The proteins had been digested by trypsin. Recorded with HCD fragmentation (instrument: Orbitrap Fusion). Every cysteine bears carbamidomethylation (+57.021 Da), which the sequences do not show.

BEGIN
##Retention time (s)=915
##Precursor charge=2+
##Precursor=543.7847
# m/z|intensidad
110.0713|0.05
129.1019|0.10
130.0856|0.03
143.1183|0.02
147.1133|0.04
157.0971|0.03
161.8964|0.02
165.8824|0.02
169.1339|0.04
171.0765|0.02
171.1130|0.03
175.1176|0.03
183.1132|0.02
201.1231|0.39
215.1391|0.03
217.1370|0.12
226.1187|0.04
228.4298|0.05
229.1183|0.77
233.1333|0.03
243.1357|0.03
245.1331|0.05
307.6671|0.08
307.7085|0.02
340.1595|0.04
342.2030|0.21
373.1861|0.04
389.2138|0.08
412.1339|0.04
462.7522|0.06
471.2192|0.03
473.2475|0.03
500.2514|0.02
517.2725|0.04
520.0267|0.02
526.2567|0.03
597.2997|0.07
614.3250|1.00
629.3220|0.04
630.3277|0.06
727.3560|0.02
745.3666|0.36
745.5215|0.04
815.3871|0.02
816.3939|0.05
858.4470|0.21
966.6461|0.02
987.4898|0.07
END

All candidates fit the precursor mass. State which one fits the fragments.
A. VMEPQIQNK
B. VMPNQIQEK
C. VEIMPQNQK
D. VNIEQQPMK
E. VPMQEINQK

Answer: C

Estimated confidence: firm
Peaks accounted for: 614.3250 y5, 229.1183 b2, 201.1231 a2, 745.3666 y6, 342.2030 b3, 858.4470 y7, 217.1370 int. IM-28, 129.1019 y1-18, 307.6671 y5^2, 389.2138 y3, 597.2997 y5-17, 987.4898 y8, 245.1331 int. IM, 147.1133 y1, 517.2725 y4, 226.1187 int. PQ, 373.1861 y6^2, 340.1595 int. PQN, 215.1391 int. EI-28, 130.0856 y1-17, 243.1357 int. EI, 473.2475 b4, 500.2514 y4-17